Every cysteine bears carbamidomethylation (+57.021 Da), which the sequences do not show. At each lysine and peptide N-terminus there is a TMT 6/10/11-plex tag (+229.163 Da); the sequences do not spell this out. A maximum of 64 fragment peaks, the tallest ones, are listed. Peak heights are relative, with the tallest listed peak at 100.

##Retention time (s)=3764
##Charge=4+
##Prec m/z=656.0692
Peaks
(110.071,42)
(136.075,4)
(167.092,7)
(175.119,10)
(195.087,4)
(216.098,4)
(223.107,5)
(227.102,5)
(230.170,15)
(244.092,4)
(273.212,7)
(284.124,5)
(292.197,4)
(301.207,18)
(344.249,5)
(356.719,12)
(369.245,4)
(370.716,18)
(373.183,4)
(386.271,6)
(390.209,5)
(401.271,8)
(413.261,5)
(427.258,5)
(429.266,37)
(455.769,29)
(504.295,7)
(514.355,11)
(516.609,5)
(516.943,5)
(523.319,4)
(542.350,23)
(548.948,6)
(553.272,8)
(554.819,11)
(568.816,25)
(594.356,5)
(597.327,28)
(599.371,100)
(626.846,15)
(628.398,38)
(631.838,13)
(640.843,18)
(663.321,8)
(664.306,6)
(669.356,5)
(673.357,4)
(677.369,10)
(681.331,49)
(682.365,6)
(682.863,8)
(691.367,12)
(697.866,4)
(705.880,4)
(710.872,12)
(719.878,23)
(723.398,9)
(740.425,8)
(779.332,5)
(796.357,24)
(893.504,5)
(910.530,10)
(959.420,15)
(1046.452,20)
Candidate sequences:
1. RPGAELGPEGSTGHSYN(deam)QYSQR | secure
Chemical formula: C108[13C]4H170N33[15N]O39
Monoisotopic mass: 2620.2469 Da
Precursor mass error: +0.3 ppm
Matched intensity: 59%
Backbone bonds with an ion: 17 of 21
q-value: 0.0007
Stretches of unproven order: P2-E5, S20-Q21
Annotation:
y5	681.331
H immonium	110.071
b7(2+)	455.769
b10(2+)	597.327
b9(2+)	568.816
y6	796.357
b13(2+)	719.878
y8	1046.452
b5(2+)	370.716
b11(2+)	640.843
y7	959.420
tag ion	230.170
b11-H2O(2+)	631.838
b13-H2O(2+)	710.872
b12(2+)	691.367
b7	910.530
y1	175.119
b5-NH3	723.398
b5	740.425
b12-H2O(2+) 13C	682.863
y4	553.272
y5-H2O	663.321
internal-GH-CO	167.092
b8(2+)	504.295
b12-H2O(2+)	682.365
b1	386.271
y5-NH3	664.306
internal-GPE	284.124
b6(2+)	427.258
b4-NH3	594.356
internal-PE	227.102
y6-NH3	779.332
b7-NH3	893.504
y3	390.209
internal-SQ	216.098
Y immonium	136.075
internal-GH	195.087
b3-NH3	523.319
internal-N(deam)Q	244.092
y3-NH3	373.183

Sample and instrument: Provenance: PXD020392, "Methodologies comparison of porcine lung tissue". Material from Sus scrofa domesticus was analysed. Enzyme used for proteolysis: trypsin. Fragment spectra were generated by HCD and measured on Orbitrap Fusion Lumos.